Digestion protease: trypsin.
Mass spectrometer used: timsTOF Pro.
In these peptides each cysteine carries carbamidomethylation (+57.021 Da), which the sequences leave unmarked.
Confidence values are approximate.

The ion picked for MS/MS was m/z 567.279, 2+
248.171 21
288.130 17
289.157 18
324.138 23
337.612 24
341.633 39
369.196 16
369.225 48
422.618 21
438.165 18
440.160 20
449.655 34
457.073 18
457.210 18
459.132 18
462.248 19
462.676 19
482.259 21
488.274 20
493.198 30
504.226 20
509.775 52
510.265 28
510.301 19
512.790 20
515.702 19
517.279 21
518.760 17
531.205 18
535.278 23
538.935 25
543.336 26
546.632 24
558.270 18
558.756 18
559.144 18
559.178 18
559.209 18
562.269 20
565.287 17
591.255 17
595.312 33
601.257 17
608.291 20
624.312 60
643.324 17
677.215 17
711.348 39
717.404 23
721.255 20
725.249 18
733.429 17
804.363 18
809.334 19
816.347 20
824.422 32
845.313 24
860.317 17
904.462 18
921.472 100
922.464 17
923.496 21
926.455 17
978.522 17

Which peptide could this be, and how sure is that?
DPPLSPHTNR
Confidence: very strong, 99%

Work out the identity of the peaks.
y2 289.157
y9++ 509.775
b5 510.265
precursor-H2O++ 558.270
y5 624.312
y6 711.348
y7 824.422
y8-NH3 904.462
y8 921.472

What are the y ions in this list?
y2, y5, y6, y7, y8 and y9.

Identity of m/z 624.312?
At m/z 624.312: y5, corresponding to the last 5 residues (PHTNR), charge 1+.